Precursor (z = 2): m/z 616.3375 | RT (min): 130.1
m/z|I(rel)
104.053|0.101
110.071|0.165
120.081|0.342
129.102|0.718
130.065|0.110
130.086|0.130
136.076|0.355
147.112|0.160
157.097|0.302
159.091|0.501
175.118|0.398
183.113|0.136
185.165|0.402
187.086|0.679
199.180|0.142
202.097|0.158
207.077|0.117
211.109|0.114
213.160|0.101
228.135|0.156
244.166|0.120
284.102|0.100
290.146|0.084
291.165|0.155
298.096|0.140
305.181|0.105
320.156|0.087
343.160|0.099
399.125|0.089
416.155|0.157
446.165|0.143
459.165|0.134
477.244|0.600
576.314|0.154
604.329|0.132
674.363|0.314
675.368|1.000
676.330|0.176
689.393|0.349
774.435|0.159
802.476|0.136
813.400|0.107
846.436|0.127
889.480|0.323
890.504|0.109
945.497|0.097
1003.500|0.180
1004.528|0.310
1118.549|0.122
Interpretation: LNDSLIVWGSK
Confidence: 0.99
Modified residues: none
Molecular formula: C56H90N14O17
Monoisotopic mass: 1230.6608 Da
Mass error: -0.3 ppm
Bonds covered: 8 of 10
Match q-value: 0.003
Fragment ions:
* 129.102 = y1-H2O
* 130.086 = y1-NH3
* 147.112 = y1
* 159.091 = imm W
* 211.109 = b2-NH3
* 228.135 = b2
* 291.165 = y3
* 343.160 = b3
* 477.244 = y4
* 576.314 = y5
* 689.393 = y6
* 802.476 = y7
* 1004.528 = y9

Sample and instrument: The peptides result from digestion with trypsin. Which instrument? Q Exactive.